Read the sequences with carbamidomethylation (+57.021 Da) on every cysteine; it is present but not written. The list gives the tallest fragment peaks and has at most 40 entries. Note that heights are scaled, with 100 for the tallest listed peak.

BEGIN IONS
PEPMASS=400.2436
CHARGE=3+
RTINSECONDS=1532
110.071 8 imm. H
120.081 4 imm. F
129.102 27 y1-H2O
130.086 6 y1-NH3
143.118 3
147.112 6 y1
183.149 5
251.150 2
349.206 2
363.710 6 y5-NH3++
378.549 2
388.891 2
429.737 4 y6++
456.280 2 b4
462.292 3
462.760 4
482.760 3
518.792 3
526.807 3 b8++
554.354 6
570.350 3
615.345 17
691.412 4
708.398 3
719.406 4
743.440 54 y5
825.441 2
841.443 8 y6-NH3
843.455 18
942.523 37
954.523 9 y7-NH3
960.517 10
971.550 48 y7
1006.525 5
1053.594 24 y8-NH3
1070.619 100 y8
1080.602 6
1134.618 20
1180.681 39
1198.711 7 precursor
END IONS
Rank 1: KVLDHFRRK
Certainty: 99%
PTMs: none
Molecular formula: C54H91N19O12
Monoisotopic mass: 1197.7095 Da
Error: -0.4 ppm
Bonds covered: 5 of 8
Protein: Structural maintenance of chromosomes protein 3 (SMC3, Q9UQE7)
Residues: 514-522
Organism: Homo sapiens
Residues the ladder does not order: H5-R8

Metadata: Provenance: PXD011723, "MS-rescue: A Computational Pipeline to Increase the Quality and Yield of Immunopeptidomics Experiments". The analysed material came from Homo sapiens. Immunopeptidomics of the Jurkat T-cell leukemia line, in which HLA class I peptides were isolated after cell lysis with different detergents at concentrations above or below their critical micelle concentration. The data serve to test a computational pipeline that refines peptide-spectrum assignment using the HLA allele binding specificities of the cell line. Take into account that no protease digestion was applied to these peptides. The mass spectrometer used for acquisition was Orbitrap Fusion Lumos.